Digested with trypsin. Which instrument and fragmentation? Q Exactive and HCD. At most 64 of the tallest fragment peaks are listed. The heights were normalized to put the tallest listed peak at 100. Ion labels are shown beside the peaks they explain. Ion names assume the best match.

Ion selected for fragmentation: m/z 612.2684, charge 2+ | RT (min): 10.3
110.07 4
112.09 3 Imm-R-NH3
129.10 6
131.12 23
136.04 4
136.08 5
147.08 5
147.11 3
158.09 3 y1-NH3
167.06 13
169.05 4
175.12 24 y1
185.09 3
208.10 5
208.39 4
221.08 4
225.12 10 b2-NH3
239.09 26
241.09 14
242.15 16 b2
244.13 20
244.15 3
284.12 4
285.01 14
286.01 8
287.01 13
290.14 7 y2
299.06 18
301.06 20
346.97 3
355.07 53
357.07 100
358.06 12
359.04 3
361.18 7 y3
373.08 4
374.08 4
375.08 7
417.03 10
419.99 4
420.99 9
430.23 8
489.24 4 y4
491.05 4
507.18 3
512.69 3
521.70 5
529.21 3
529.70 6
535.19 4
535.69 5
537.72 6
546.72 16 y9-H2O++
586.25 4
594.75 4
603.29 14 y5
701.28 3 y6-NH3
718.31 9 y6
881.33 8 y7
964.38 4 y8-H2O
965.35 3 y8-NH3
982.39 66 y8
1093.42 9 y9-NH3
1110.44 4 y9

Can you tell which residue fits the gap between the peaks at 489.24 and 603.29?
A gap of 114.05 fits asparagine (N), residue mass 114.04.

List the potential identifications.
IQTM[Dioxidation]DNQADR
Confidence: 90%

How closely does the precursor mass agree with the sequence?
Using the theoretical m/z of 612.2697, one obtains an error of -2.1 ppm.

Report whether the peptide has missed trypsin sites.
None present.

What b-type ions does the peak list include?
b2.